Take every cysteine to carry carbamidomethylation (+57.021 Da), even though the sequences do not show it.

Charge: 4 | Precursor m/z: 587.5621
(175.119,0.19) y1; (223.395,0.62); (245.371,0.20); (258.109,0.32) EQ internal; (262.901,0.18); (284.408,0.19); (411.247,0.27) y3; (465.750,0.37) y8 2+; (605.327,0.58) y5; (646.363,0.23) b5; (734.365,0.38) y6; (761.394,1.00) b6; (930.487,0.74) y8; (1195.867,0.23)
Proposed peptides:
- RQFTIDTGKEQIPVEGHVHR [90%]
Modifications: none
Chemical formula: C102H163N33O31
Calculated mass: 2346.2193 Da
Protein match: Uncharacterized protein (NVIE_000520, A0A060HFS8)

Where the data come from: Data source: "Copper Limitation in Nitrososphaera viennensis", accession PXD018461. The sample comes from Nitrososphaera viennensis EN76. Recorded for this sample: strain: EN76; material: cells; treatment: copper limitation (TETA chelator); time: 13 days; extract: TRIzol protein extract. Digestion protease: trypsin. Spectrometer: Q Exactive Plus. Charge deconvolution was applied to those fragments whose charge was readable.